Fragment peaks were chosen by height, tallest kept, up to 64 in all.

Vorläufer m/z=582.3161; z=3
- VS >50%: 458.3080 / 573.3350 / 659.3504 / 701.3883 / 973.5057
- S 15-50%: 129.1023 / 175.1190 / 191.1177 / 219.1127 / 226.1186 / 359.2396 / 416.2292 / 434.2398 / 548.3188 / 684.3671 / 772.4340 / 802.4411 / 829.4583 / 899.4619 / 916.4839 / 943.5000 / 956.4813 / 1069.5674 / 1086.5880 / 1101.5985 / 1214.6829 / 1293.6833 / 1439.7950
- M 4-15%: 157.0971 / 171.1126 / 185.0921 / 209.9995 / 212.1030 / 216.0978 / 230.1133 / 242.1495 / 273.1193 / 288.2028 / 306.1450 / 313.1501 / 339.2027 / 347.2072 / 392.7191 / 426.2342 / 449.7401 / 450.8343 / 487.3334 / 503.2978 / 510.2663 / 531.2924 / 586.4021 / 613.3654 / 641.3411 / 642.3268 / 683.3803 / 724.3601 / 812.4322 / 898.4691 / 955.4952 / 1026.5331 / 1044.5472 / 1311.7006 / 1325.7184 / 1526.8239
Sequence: KFASPQLGNTQDVALR
Certainty: very strong
Theoretical neutral mass: 1743.9268 Da | Mass error: -0.2 ppm | Bonds covered: 13 of 15 | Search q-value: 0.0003 | Source protein: ABC uptake transporter, substrate-binding protein (NVIE_024150, A0A060HND3) | Organism: Nitrososphaera viennensis | Observed mass: 1743.926 Da | Order taken from the database: K1-A3
Assigned peaks: 175.12 y1, 288.20 y2, 359.24 y3, 458.31 y4, 573.34 y5, 701.39 y6, 802.44 y7, 916.48 y8, 973.51 y9, 1086.59 y10, 1311.70 y12, 347.21 b3, 434.24 b4, 531.29 b5, 659.35 b6, 772.43 b7, 829.46 b8, 943.50 b9, 1044.55 b10, 683.38 y6-18, 684.37 y6-17, 392.72 y7-18(2+), 898.47 y8-18, 899.46 y8-17, 449.74 y8-18(2+), 955.50 y9-18, 956.48 y9-17, 1069.57 y10-17, 1293.68 y12-18, 416.23 b4-18, 641.34 b6-18, 642.33 b6-17, 812.43 b8-17, 1026.53 b10-18, 503.30 a5, 157.10 int SP-28, 171.11 int LG, 185.09 int SP, 191.12 int FA-28, 212.10 int TQ-18, 216.10 int NT, 219.11 int FA, 226.12 int PQ, 230.11 int TQ, 242.15 int QL, 273.12 int GNT, 306.15 int FAS, 313.15 int SPQ, 339.20 int PQL, 426.23 int SPQL, 510.27 int PQLGN

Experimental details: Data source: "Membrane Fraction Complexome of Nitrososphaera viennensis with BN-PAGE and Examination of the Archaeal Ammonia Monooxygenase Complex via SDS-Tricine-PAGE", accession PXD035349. The biological material was derived from Nitrososphaera viennensis EN76. Sample conditions: strain: EN76; material: membrane fraction; medium: freshwater medium with ammonium chloride and pyruvate; setting: continuous bioreactor culture; extract: n-dodecyl-beta-D-maltoside solubilised membrane proteins, gel bands. The proteins were cleaved with trypsin. The data come from Q Exactive HF. Charge deconvolution was applied to those fragments whose charge was readable.